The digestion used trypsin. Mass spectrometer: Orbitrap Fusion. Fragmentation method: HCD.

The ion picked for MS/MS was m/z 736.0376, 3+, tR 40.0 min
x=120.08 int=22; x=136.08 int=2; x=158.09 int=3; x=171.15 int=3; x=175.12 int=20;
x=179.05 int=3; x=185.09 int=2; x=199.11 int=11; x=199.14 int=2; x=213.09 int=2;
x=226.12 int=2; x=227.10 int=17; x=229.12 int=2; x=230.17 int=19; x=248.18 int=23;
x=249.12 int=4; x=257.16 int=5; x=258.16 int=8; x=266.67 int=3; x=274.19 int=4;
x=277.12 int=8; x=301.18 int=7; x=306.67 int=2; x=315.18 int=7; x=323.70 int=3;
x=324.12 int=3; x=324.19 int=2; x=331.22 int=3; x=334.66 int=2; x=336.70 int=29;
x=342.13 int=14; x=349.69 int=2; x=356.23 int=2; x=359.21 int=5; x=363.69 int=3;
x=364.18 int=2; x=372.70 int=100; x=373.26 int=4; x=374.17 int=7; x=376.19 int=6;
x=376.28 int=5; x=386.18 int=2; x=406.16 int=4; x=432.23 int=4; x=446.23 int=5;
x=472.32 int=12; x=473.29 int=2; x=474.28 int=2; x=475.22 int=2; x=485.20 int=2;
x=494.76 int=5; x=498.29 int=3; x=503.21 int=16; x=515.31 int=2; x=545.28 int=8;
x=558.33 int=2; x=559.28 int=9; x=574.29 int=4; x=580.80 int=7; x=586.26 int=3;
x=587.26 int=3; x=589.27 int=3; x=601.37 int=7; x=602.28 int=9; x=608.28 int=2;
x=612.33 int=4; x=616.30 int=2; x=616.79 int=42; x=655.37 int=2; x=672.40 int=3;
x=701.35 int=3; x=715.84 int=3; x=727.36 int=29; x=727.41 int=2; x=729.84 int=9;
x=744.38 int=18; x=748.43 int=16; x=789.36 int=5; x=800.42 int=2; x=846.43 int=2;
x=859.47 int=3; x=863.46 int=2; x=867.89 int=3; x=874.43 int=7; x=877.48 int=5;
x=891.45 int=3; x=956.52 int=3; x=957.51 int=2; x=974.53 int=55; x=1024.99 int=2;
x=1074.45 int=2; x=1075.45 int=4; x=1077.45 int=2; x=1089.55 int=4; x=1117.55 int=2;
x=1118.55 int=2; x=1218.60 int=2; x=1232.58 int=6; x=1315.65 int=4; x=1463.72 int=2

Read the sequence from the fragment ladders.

The precursor ion at m/z 736.0376 carries charge 3+, so its neutral mass is 2205.091 Da.

y ladder, starting at 19.018 for water plus a proton, read from the C-terminus:
y1 175.12: +156.10 = R
y2 274.19: +99.07 = V
y3 373.26: +99.07 = V
y4 472.32: +99.06 = V
y5 601.37: +129.05 = E
y6 748.43: +147.06 = F
y7 877.48: +129.05 = E
y8 974.53: +97.05 = P
y9 1089.55: +115.02 = D
y10 1218.60: +129.05 = E
y11 1315.65: +97.05 = P
The gap from the last y ion to the whole peptide (MH+) is 890.45, which corresponds to a gap, not read here

b ladder from the N-terminus, baseline proton = 1.007:
b1 359.21: +358.20 = E with the terminal +229.16
b2 515.31: +156.10 = R
b4 744.38: +229.07 = a gap (could be D + N, in either order)
b5 891.45: +147.07 = F
b7 1117.55: +226.10 = a gap (could be E + P, in either order)
b8 1232.58: +115.03 = D

Together the steps give [+229.1629]-ER<229.07>FPEDPEFEVVVR, with each open stretch written as its mass.

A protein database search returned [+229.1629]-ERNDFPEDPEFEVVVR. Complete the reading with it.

Gap 229.07 -> ND (229.070)
Whole peptide: calculated 2205.091 Da, measured 2205.091.

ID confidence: secure
Labelled peaks: {"immonium F": 120.08, "y1-NH3": 158.09, "VV-CO internal": 171.15, "y1": 175.12, "DP-CO internal": 185.09, "PE-CO internal": 199.11, "VV internal": 199.14, "DP internal": 213.09, "PE internal": 227.10, "EV internal": 229.12, "cleaved tag": 230.17, "EF-CO internal": 249.12, "y2-NH3": 257.16, "b2(2+)": 258.16, "y2": 274.19, "EF internal": 277.12, "y5(2+)": 301.18, "b3-NH3(2+)": 306.67, "b3(2+)": 315.18, "PED-H2O internal": 324.12, "a1": 331.22, "PED internal": 342.13, "y3-NH3": 356.23, "b1": 359.21, "b4-H2O(2+)": 363.69, "b4-NH3(2+)": 364.18, "b4(2+)": 372.70, "y3": 373.26, "FPE internal": 374.17, "FEV internal": 376.19, "RND internal": 386.18, "EFE internal": 406.16, "b5(2+)": 446.23, "y4": 472.32, "b6(2+)": 494.76, "b2-NH3": 498.29, "PEFE internal": 503.21, "b2": 515.31, "y9(2+)": 545.28, "b7(2+)": 559.28, "y5": 601.37, "PEFEV internal": 602.28, "b8-NH3(2+)": 608.28, "b3-NH3": 612.33, "b8(2+)": 616.79, "PEFEVV internal": 701.35, "b4-NH3": 727.36, "b10(2+)": 729.84, "b4": 744.38, "y6": 748.43, "y7-H2O": 859.47, "a5": 863.46, "b12(2+)": 867.89, "b5-NH3": 874.43, "y7": 877.48, "b5": 891.45, "y8-H2O": 956.52, "y8-NH3": 957.51, "y8": 974.53, "y9": 1089.55, "b7": 1117.55, "b7 13C": 1118.55, "y10": 1218.60, "b8": 1232.58, "y11": 1315.65}